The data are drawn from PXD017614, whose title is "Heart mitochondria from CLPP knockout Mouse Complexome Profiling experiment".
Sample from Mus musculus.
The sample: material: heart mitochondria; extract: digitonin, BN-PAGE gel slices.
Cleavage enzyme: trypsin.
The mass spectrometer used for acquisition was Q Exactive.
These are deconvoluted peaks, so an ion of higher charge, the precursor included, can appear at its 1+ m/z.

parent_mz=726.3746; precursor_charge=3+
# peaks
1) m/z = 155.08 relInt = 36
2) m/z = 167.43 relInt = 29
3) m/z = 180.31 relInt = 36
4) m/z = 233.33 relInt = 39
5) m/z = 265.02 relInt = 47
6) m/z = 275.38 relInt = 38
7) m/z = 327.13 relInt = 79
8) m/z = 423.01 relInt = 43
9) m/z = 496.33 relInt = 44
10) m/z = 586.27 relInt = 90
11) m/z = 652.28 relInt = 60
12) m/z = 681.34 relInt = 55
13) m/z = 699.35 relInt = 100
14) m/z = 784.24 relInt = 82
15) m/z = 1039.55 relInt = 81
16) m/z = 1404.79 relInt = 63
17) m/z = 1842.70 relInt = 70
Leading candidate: HTVTM[+15.9949]IPGDGIGPELM[+15.9949]LHVK (weak, 60%)
Measured neutral mass: 2176.102 Da
Peaks accounted for: int. PGDG at 327.13, y4 at 496.33, b5 at 586.27, b6-H2O at 681.34, b6 at 699.35, y9 at 1039.55